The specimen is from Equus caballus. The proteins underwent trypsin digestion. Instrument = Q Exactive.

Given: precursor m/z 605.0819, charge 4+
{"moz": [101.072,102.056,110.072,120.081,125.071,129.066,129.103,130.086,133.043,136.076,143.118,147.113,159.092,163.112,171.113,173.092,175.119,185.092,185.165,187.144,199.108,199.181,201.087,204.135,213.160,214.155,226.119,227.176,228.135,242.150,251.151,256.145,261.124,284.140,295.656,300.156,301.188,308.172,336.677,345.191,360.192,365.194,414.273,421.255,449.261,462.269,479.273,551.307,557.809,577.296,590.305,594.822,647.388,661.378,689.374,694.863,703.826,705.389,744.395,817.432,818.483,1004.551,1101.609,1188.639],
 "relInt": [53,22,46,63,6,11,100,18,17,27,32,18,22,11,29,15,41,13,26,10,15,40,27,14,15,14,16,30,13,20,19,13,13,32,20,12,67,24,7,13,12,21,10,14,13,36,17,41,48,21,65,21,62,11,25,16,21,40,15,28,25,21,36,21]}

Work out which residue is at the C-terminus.
R, arginine.

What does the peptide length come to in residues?
A total of 22 residues.

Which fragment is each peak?
y1	175.119
y4	462.269
y5	577.296
y6	705.389
y8	1004.551
y9	1101.609
y9 2+	551.307
y10	1188.639
y10 2+	594.822
y12 2+	694.863
y13 2+	744.395
b2	251.151
b3	308.172
b4	365.194
b6	590.305
b6 2+	295.656
b7	689.374
b7 2+	345.191
b8	817.432
b7-NH3 2+	336.677
a7	661.378
int. VAE	300.156
Imm-Q	101.072
Imm-E	102.056
Imm-H	110.072
Imm-W	159.092

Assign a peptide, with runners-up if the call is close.
1. LHGGPQVQLVAESPWLKDSLSR [0.99]

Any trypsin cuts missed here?
1, located after K17.

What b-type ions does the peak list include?
b2, b3, b4, b6, b7 and b8.